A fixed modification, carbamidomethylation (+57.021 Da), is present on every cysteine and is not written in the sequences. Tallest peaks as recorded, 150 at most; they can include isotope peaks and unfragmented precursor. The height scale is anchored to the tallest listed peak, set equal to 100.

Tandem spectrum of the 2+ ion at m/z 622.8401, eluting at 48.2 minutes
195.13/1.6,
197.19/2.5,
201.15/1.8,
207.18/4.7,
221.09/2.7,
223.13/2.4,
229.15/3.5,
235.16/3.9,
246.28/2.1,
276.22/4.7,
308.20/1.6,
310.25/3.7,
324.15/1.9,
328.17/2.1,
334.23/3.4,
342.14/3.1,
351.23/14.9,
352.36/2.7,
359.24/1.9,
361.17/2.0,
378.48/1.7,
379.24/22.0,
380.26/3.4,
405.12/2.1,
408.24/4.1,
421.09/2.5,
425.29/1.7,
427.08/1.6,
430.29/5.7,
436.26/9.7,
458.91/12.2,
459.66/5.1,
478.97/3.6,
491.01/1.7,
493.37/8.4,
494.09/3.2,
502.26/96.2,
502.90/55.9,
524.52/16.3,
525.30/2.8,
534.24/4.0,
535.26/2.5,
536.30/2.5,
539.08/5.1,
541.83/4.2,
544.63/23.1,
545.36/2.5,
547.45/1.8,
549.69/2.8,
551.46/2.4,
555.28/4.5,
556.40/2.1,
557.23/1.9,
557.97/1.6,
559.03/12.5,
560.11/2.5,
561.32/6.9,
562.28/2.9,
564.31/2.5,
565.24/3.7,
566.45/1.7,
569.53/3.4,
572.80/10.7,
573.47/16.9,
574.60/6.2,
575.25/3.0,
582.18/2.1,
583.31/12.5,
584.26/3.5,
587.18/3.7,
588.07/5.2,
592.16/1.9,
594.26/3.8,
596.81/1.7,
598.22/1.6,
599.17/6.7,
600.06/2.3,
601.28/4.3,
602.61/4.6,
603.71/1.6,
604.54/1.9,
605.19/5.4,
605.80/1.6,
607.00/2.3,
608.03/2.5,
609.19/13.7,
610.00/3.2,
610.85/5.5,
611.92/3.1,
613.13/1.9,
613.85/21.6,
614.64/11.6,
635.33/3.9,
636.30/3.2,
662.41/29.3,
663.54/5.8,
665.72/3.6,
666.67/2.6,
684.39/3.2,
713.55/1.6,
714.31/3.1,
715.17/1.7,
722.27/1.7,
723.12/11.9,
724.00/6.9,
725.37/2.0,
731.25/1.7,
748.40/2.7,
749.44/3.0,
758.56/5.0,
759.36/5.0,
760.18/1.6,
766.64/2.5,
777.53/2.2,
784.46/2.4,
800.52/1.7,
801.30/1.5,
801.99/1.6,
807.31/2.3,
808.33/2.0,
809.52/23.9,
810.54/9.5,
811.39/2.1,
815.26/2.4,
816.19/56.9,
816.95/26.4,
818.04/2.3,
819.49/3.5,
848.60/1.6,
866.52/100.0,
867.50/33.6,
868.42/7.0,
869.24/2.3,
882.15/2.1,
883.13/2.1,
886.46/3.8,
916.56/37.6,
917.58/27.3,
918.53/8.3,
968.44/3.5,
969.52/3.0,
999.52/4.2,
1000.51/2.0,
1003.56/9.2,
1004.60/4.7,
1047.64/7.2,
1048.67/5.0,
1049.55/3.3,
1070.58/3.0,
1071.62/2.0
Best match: AGIHGFTMALAR (0.99)
Molecular formula: C55H89N17O14S
Calculated mass: 1243.6496 Da
Error: +12.9 ppm
Matched intensity: 42%
Bond coverage: 10 of 11
Ion assignments: 229.15: y2-NH3, 246.28: y2, 351.23: a4, 379.24: b4, 380.26: b4 iso1, 430.29: y4, 436.26: b5, 493.37: y9-H2O^2, 502.26: y9^2, 559.03: y10^2, 561.32: y5, 562.28: y5 iso1, 583.31: b6, 584.26: b6 iso1, 613.85: prec-H2O^2, 662.41: y6, 663.54: y6 iso1, 684.39: b7, 809.52: y7, 810.54: y7 iso1, 866.52: y8, 867.50: y8 iso1, 886.46: b9, 999.52: b10, 1000.51: b10 iso1, 1003.56: y9, 1004.60: y9 iso1, 1070.58: b11, 1071.62: b11 iso1

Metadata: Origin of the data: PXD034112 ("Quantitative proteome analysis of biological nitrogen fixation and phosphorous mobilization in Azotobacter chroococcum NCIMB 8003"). Sample details: organism: Azotobacter chroococcum; strain: NCIMB 8003; material: cells. Digested with trypsin. Fragmentation by CID; spectra measured on Orbitrap Fusion. Expect fragment mass errors of up to 0.5 m/z.